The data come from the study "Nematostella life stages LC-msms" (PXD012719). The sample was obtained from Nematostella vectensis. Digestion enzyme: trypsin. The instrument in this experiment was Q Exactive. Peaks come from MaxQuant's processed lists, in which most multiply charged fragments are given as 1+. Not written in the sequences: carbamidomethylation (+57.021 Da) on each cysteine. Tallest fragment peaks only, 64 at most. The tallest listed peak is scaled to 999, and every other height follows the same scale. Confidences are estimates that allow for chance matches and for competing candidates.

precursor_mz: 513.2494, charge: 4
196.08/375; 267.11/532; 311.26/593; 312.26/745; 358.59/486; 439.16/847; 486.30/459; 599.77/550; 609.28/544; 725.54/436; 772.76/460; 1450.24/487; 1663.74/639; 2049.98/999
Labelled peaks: 486.30 (y4+); 267.11 (b2+ +HE); 439.16 (b4+ +GD); 599.77 (b10++); 2049.98 (p+)
Top hit: HEGDLQDKQFHDNPNKK, 90%
Mods: none
Intensity explained: 42%
Bond coverage: 4 of 16
Protein: Uncharacterized protein (NEMVEDRAFT_v1g245778, A7SJY6)
Position in protein: 315-331
Order not fixed by the main ion series: H1-E2, G3-D4, L5-F10, H11-N13, P14-K17